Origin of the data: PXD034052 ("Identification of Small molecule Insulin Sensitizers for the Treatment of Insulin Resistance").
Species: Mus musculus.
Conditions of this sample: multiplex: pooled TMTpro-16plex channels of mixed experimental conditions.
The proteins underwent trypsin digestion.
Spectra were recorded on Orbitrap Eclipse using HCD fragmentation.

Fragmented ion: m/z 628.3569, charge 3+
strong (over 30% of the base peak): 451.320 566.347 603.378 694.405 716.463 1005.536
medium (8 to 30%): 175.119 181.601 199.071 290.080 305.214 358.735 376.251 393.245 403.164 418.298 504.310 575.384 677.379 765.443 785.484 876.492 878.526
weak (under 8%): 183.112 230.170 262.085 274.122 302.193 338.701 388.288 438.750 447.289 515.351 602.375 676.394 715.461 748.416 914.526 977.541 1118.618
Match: (+304.21)-AAGVLC(+57.02)ELAQDK(+304.21) (firm)
Mods: a TMTpro tag on the N-terminus, carbamidomethylation on C6 and a TMTpro tag on K12 | Molecular formula: C69[13C]14H141N17[15N]4O25S | Calculated mass: 1882.0479 Da | Precursor mass error: +0.5 ppm | Bond coverage: 11 of 11 | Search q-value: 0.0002 | Peptide ends: one end was not made by the enzyme | Residues the ladder does not order: none
Peak labels:
262.09 C(+57.02)E-CO internal
274.12 LC(+57.02) internal
290.08 C(+57.02)E internal
305.21 tag ion
338.70 y3-H2O++
376.25 b1
403.16 LC(+57.02)E internal
447.29 b2
451.32 y1
504.31 b3
566.35 y2
575.38 a4
603.38 b4
676.39 y3-H2O
677.38 y3-NH3
694.41 y3
716.46 b5
748.42 y4-NH3
765.44 y4
876.49 b6
878.53 y5
977.54 a7
1005.54 b7
1118.62 b8